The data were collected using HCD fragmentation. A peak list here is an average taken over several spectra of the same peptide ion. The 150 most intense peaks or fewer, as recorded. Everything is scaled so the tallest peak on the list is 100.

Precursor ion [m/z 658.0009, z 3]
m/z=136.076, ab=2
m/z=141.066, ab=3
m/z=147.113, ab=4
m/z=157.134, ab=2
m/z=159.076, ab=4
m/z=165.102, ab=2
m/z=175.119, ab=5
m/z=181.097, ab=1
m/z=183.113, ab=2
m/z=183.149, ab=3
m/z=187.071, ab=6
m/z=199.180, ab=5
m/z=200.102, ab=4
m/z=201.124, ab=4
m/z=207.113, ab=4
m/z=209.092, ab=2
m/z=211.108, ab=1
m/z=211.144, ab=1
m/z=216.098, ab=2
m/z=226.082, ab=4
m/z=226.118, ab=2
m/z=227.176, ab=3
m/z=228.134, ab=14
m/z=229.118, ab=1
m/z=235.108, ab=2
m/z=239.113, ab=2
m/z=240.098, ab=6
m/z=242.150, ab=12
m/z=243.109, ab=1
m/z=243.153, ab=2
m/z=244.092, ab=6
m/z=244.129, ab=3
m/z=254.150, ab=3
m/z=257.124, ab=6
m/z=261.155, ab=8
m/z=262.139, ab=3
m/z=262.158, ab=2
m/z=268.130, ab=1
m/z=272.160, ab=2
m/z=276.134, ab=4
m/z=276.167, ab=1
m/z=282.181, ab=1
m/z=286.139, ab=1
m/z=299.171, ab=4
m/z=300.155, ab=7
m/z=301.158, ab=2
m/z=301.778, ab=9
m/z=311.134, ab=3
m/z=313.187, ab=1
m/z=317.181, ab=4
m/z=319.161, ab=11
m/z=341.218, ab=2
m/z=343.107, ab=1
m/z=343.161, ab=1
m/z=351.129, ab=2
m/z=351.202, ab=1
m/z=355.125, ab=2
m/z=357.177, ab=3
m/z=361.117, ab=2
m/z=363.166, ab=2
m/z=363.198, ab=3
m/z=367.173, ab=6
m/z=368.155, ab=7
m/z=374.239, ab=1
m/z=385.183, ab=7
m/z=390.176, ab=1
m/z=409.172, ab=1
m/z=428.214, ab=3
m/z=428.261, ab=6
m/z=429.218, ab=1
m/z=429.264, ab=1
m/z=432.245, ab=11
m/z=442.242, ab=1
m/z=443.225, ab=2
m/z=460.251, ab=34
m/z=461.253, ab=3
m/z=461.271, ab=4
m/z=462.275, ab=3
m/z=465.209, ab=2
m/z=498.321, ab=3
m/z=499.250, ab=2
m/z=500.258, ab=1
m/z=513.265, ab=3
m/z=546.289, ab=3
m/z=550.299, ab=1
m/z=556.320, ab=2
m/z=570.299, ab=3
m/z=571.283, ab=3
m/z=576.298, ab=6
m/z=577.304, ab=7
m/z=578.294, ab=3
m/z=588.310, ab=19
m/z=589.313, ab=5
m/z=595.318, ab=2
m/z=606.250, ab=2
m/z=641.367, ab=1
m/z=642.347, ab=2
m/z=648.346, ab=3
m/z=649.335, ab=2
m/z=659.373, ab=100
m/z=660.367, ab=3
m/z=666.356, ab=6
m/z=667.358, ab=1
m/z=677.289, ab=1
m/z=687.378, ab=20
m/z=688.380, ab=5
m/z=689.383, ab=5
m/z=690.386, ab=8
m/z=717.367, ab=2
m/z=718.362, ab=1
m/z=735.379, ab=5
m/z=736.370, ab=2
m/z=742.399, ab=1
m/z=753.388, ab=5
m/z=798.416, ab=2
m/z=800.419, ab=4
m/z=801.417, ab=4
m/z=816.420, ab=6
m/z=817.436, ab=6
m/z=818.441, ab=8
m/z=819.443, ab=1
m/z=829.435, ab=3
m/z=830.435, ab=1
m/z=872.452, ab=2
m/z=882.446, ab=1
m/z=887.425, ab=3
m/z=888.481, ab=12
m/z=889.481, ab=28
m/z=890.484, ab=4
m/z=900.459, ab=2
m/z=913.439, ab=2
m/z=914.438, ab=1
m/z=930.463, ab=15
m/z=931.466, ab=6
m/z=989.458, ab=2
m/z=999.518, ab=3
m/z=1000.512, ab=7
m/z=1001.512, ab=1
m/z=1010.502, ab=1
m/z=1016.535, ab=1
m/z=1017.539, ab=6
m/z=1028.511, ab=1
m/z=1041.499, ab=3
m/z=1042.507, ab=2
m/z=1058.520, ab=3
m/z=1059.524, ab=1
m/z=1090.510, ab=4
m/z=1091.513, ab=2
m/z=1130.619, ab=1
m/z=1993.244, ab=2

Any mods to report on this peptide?
Modifications to report: none.

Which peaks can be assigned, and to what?
460.251: y4+, 588.310: y5+, 385.183: b3+, 577.304: b5-H2O+, 368.155: b3-NH3+, 1000.512: a9+, 240.098: b2-NH3+, 666.356: b6+, 257.124: b2+, 367.173: b3-H2O+, 735.379: b7-H2O+, 589.313: y5+ 13C, 753.388: b7+, 175.119: y1+, 461.253: y4+ 13C, 570.299: y5-H2O+, 571.283: y5-NH3+, 578.294: b5-NH3+, 254.150: internal-LAS-H2O, 357.177: internal-NEI, 363.198: y3+, 648.346: b6-H2O+, 443.225: y4-NH3+, 239.113: b2-H2O+, 900.459: b8+, 465.209: b4-NH3+, 649.335: b6-NH3+, 736.370: b7-H2O+ 13C, 363.166: internal-SFQ, 595.318: b5+, 872.452: a8+, 272.160: internal-LAS, 276.167: y2+, 282.181: internal-PLA, 667.358: b6+ 13C, 351.202: y6++, 390.176: internal-FQN, 1001.512: a9+ 13C, 1028.511: b9+, 286.139: internal-PST, 442.242: y4-H2O+, 882.446: b8-H2O+, 1010.502: b9-H2O+, 268.130: internal-PST-H2O

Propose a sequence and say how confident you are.
QQQPLASFQNEIQPSTR
Estimated probability: 99%